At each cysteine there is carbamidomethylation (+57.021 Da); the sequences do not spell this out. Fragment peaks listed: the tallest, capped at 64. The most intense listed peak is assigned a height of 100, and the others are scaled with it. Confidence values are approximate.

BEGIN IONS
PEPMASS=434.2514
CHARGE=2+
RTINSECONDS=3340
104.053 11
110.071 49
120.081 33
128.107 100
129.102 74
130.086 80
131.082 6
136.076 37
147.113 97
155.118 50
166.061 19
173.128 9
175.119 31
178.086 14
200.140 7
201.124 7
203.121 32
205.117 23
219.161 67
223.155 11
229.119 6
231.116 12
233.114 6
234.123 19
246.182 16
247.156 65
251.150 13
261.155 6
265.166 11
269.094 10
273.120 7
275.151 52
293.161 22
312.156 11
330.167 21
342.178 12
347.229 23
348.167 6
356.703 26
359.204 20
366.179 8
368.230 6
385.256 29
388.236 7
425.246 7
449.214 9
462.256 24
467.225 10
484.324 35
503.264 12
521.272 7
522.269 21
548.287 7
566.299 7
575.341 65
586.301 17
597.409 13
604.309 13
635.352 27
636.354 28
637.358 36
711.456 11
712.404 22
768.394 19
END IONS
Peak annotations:
m/z 147.11: y1 +K
m/z 246.18: y2 +V
m/z 347.23: y3 +T
m/z 462.26: y4 +D
m/z 575.34: y5 +I
m/z 712.40: y6 +H
m/z 356.70: y6++
m/z 293.16: b2 +[Acetyl]-IH
m/z 521.27: b4 +ID
m/z 129.10: y1-H2O
m/z 130.09: y1-NH3
m/z 275.15: b2-H2O
m/z 388.24: b3-H2O
m/z 503.26: b4-H2O
m/z 604.31: b5-H2O
m/z 128.11: a1
m/z 265.17: a2
m/z 425.25: p-H2O++
m/z 173.13: int(TV-CO)
m/z 201.12: int(TV)
m/z 223.16: int(HI-CO)
m/z 229.12: int(ID)
m/z 251.15: int(HI)
m/z 312.16: int(IDT-H2O)
m/z 330.17: int(IDT)
m/z 366.18: int(HID)
m/z 467.23: int(HIDT)
m/z 110.07: immonium H
Putative peptide: [Acetyl]-IHIDTVK [0.90]
Molecular formula: C39H66N10O12
Calculated monoisotopic mass: 866.4862 Da
Matched intensity: 51%
Protein match: Adenylate cyclase (692922, Q2F5T9)
Protein positions: 117-123
Neutral mass: 866.488 Da
Order taken from the database: none

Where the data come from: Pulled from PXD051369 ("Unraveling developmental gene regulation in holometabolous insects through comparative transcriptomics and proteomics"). The sample was taken from Bombyx mori. Cleaved with trypsin. Spectra were recorded on Orbitrap Exploris 480 using HCD fragmentation.